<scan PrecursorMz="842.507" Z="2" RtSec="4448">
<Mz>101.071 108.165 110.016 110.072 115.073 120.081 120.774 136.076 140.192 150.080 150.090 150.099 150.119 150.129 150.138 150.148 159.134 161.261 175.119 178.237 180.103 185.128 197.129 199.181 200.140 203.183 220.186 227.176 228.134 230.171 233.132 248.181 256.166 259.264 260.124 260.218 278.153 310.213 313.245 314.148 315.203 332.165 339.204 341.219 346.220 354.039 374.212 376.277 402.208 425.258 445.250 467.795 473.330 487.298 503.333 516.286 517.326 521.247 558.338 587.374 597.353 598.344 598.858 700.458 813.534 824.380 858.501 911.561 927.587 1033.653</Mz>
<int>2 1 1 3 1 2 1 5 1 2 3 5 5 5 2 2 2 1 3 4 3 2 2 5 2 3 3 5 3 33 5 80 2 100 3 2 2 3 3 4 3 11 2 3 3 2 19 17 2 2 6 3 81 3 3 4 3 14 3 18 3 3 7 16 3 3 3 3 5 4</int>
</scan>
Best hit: ILM[+15.9949]LAAQNILNPK[+229.1629]
Certainty: confident, 99%
PTMs: oxidation on M3 and a TMT 6/10/11-plex tag on K13; Chemical formula: C73[13C]4H135N18[15N]O20S; Matched intensity: 43%; Cleavages seen: 10 of 12; Protein match: DNA-directed RNA polymerase subunit beta' (rpoC, P37871); Protein positions: 471-483
Ions assigned:
473.330 y2
230.171 intact tag
374.212 b3
587.374 y3
376.277 y1
700.458 y4
332.165 internal M[+15.9949]LA
445.250 internal LM[+15.9949]LA
927.587 y6
227.176 b2
199.181 a2
314.148 internal AQN
813.534 y5
487.298 b4
341.219 internal NIL
346.220 a3
310.213 b3-CH4SO
558.338 b5
256.166 internal LAA
101.071 imm Q

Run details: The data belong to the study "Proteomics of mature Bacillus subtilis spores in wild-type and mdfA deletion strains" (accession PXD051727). The sample analysed here came from Bacillus subtilis PY79. Experimental condition: strain: PY79; material: mature spores; extract: high pH reversed-phase peptide fraction; fraction: 7. Peptides were generated by digestion with trypsin. For these measurements the instrument was Orbitrap Fusion.